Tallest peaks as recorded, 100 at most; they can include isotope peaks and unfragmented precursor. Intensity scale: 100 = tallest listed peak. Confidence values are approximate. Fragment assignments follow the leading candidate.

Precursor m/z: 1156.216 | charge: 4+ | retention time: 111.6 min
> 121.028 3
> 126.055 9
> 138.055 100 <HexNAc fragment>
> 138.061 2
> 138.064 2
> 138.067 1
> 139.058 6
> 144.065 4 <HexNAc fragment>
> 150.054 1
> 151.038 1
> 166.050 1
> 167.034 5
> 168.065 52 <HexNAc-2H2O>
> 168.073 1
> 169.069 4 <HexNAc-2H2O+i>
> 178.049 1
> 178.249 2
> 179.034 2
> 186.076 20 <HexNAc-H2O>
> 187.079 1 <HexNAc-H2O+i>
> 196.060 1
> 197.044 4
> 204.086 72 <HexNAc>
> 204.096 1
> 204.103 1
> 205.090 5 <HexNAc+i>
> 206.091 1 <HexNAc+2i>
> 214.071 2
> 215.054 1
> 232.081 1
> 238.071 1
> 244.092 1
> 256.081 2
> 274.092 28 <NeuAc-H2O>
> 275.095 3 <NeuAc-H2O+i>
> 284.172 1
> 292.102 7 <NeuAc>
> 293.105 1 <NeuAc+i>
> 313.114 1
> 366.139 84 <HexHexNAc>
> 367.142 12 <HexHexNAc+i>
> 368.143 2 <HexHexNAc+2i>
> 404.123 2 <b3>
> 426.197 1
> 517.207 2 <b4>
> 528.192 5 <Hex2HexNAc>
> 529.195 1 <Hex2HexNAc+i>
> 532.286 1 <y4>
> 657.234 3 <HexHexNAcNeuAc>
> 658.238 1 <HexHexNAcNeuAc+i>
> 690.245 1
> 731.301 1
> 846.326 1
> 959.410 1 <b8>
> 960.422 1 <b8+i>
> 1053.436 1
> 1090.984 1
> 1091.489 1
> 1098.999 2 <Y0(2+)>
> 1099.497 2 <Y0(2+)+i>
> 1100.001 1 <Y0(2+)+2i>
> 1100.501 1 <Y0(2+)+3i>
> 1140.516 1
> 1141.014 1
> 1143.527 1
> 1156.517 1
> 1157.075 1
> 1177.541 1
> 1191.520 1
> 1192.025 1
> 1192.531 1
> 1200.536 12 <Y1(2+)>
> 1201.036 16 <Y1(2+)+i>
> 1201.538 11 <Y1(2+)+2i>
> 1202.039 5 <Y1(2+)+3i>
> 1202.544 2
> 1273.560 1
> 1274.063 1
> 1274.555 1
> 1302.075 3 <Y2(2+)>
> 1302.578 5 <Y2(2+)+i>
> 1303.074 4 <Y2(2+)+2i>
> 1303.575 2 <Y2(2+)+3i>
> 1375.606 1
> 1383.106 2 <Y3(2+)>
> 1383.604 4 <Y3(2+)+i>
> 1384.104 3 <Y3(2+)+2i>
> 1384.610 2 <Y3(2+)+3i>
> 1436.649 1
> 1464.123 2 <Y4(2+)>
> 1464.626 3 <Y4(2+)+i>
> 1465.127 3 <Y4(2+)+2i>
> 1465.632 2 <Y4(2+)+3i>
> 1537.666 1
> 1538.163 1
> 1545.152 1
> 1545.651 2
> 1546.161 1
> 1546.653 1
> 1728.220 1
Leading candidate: DQC(+57.02)IVDDITYNVNDTFHK with an N-glycan of about 2425 Da, composition not settled
Reliability: 90%
Neutral mass: 4620.835 Da

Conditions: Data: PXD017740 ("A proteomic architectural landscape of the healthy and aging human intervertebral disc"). Sample origin: Homo sapiens. The sample: material: intervertebral disc; extract: 4M guanidine hydrochloride extract, tryptic peptides; fraction: high pH reversed-phase fraction 2. The protease here was trypsin. Spectra from Orbitrap Fusion Lumos, fragmentation method HCD.